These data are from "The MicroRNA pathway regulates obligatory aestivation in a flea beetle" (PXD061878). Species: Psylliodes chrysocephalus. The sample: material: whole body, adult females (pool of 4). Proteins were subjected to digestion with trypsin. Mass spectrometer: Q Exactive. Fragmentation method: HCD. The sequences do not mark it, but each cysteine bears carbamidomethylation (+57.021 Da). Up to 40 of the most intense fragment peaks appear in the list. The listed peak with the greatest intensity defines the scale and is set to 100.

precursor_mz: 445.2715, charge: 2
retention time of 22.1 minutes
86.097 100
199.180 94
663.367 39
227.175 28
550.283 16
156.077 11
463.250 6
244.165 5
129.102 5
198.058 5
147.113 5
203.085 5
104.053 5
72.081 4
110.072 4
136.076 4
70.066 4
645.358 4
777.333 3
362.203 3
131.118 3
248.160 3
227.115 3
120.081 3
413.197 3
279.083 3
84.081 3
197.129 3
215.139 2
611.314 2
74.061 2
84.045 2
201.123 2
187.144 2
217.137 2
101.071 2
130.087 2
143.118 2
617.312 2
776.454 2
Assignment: LILSTNTK [confident]
Elemental formula: C39H72N10O13; Matched intensity: 79%; Bond coverage: 7 of 7; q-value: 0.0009; Organism: Psylliodes chrysocephalus; Observed mass: 888.528 Da
Labelled peaks: 74.06 = immonium T, 84.08 = immonium K-NH3, 86.10 = immonium L/I, 129.10 = y1-H2O, 130.09 = y1-NH3, 147.11 = y1, 199.18 = a2, 201.12 = internal LS, 227.18 = b2, 248.16 = y2, 362.20 = y3, 463.25 = y4, 550.28 = y5, 645.36 = y6-H2O, 663.37 = y6, 776.45 = y7